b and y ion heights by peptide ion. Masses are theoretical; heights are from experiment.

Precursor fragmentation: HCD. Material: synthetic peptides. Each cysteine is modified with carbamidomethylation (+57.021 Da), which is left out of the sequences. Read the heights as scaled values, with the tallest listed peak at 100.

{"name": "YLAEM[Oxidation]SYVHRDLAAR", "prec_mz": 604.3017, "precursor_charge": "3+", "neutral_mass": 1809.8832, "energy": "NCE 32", "mass_to_charge": [175.119, 277.155, 348.192, 351.206, 419.736, 430.277, 469.270, 550.802, 594.318, 667.835, 732.357, 767.875, 824.417], "intensity": [8, 26, 2, 2, 2, 12, 2, 5, 12, 19, 17, 100, 15], "annotation": ["y1+", "b2+", "b3+", "y6++", "y7++", "y4+", "y8++", "y9++", "y10++", "y11++", "y12++", "y13++", "y14++"]}

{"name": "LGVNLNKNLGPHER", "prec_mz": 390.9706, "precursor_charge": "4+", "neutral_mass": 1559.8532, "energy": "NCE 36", "mass_to_charge": [171.113, 175.119, 221.114, 269.640, 298.151, 304.162, 354.693, 384.224, 431.234, 441.220, 475.762, 532.783, 538.273, 589.325, 595.295, 646.347, 708.379, 822.422, 950.517, 1064.560], "intensity": [6, 38, 8, 14, 10, 22, 2, 4, 1, 24, 10, 12, 57, 3, 100, 4, 61, 65, 17, 16], "annotation": ["b2+", "y1+", "y3++", "y4++", "y5++", "y2+", "y6++", "b4+", "y11+++", "y3+", "y8++", "y9++", "y4+", "y10++", "y5+", "y11++", "y6+", "y7+", "y8+", "y9+"]}

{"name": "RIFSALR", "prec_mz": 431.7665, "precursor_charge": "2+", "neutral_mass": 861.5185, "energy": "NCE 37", "mass_to_charge": [175.119, 270.192, 288.203, 359.240, 417.261, 446.272, 504.293, 575.330, 593.341, 688.414, 706.425], "intensity": [100, 3, 4, 5, 6, 16, 22, 71, 62, 18, 41], "annotation": ["y1+", "b2+", "y2+", "y3+", "b3+", "y4+", "b4+", "b5+", "y5+", "b6+", "y6+"]}

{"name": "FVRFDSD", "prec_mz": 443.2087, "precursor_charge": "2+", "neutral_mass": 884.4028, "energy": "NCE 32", "mass_to_charge": [134.045, 221.077, 247.144, 333.174, 403.245, 550.314, 639.273, 665.341, 738.342, 752.373], "intensity": [56, 25, 7, 4, 24, 8, 92, 100, 56, 18], "annotation": ["y1+", "y2+", "b2+", "b5++", "b3+", "b4+", "y5+", "b5+", "y6+", "b6+"]}

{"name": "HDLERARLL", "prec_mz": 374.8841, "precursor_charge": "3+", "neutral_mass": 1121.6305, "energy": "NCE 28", "mass_to_charge": [132.102, 245.186, 253.093, 314.716, 326.164, 366.177, 379.238, 401.287, 435.780, 472.324, 493.293, 495.220], "intensity": [13, 2, 12, 6, 2, 5, 9, 1, 32, 7, 100, 4], "annotation": ["y1+", "y2+", "b2+", "y5++", "b5++", "b3+", "y6++", "y3+", "y7++", "y4+", "y8++", "b4+"]}

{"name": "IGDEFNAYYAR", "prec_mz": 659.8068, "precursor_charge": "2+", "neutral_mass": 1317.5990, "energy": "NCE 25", "mass_to_charge": [171.113, 175.119, 246.156, 286.140, 409.219, 415.182, 452.719, 517.241, 562.251, 572.283, 574.754, 603.265, 643.320, 676.294, 747.331, 757.363, 904.431, 910.394, 1033.474, 1073.457, 1144.495, 1148.501, 1205.522], "intensity": [21, 11, 22, 36, 41, 31, 3, 5, 14, 65, 4, 5, 58, 6, 7, 100, 84, 4, 26, 2, 1, 32, 80], "annotation": ["b2+", "y1+", "y2+", "b3+", "y3+", "b4+", "y7++", "y8++", "b5+", "y4+", "y9++", "y10++", "y5+", "b6+", "b7+", "y6+", "y7+", "b8+", "y8+", "b9+", "b10+", "y9+", "y10+"]}

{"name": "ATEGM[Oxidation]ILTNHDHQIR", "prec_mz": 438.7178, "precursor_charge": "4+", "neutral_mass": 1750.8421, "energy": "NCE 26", "mass_to_charge": [173.092, 175.119, 277.164, 288.203, 334.677, 340.837, 359.156, 378.532, 403.207, 416.262, 460.228, 465.238, 484.246, 506.192, 510.752, 553.320, 560.942, 567.294, 619.276, 623.836, 668.347, 697.354, 725.865, 790.386, 805.406, 919.449, 1020.497], "intensity": [16, 5, 3, 3, 1, 2, 2, 3, 17, 4, 13, 2, 6, 6, 100, 17, 4, 72, 6, 37, 11, 4, 20, 1, 6, 2, 2], "annotation": ["b2+", "y1+", "y4++", "y2+", "y5++", "y8+++", "b4+", "y9+++", "y6++", "y3+", "y7++", "y11+++", "y12+++", "b5+", "y8++", "y4+", "y14+++", "y9++", "b6+", "y10++", "y5+", "y11++", "y12++", "y13++", "y6+", "y7+", "y8+"]}

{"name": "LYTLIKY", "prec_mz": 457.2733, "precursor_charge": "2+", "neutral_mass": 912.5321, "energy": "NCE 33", "mass_to_charge": [182.081, 277.155, 310.176, 378.202, 423.260, 491.286, 536.344, 637.392, 800.455], "intensity": [35, 27, 100, 22, 29, 7, 10, 47, 16], "annotation": ["y1+", "b2+", "y2+", "b3+", "y3+", "b4+", "y4+", "y5+", "y6+"]}

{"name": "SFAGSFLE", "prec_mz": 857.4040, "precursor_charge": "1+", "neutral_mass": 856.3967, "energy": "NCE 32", "mass_to_charge": [235.108, 261.145, 306.145, 363.166, 450.198, 597.267, 623.304], "intensity": [100, 71, 29, 46, 36, 30, 15], "annotation": ["b2+", "y2+", "b3+", "b4+", "b5+", "b6+", "y6+"]}

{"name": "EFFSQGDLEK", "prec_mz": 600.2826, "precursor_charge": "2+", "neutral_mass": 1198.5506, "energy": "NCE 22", "mass_to_charge": [147.113, 276.155, 277.118, 388.693, 389.239, 424.187, 462.227, 504.266, 511.219, 535.761, 561.288, 639.277, 689.346, 776.378, 923.447, 1053.452, 1070.515], "intensity": [15, 11, 47, 11, 8, 10, 62, 8, 4, 8, 100, 3, 40, 96, 67, 2, 1], "annotation": ["y1+", "y2+", "b2+", "y7++", "y3+", "b3+", "y8++", "y4+", "b4+", "y9++", "y5+", "b5+", "y6+", "y7+", "y8+", "b9+", "y9+"]}

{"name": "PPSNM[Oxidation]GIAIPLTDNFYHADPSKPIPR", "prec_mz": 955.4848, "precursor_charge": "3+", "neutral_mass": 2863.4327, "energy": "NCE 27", "mass_to_charge": [175.119, 272.172, 482.309, 543.223, 559.309, 640.841, 713.329, 771.397, 784.366, 794.488, 879.434, 897.450, 909.515, 942.951, 978.470, 980.552, 984.502, 1035.983, 1076.563, 1107.587, 1117.611, 1161.616, 1192.073, 1240.599, 1280.675, 1323.661, 1335.671, 1747.836], "intensity": [14, 8, 12, 4, 14, 10, 6, 24, 8, 100, 8, 38, 10, 12, 16, 20, 42, 52, 12, 6, 20, 8, 8, 4, 8, 6, 4, 6], "annotation": ["y1+", "y2+", "y4+", "b5+", "y10++", "y11++", "b7+", "y13++", "b8+", "y7+", "y15++", "b9+", "y8+", "b17++", "b18++", "y9+", "y17++", "b19++", "y19++", "b11+", "y10+", "y21++", "b22++", "b23++", "y11+", "b13+", "y24++", "b16+"]}

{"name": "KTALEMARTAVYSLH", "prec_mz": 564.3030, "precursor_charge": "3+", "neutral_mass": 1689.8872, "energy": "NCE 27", "mass_to_charge": [156.077, 230.150, 269.161, 356.193, 414.271, 519.256, 537.292, 574.798, 586.826, 639.319, 668.358, 695.861, 711.874, 731.380, 745.391, 768.416, 781.903], "intensity": [100, 6, 9, 6, 3, 9, 3, 9, 8, 14, 7, 16, 20, 55, 4, 14, 92], "annotation": ["y1+", "b2+", "y2+", "y3+", "b4+", "y4+", "b10++", "y10++", "b11++", "y11++", "b12++", "y12++", "b13++", "y13++", "b7+", "b14++", "y14++"]}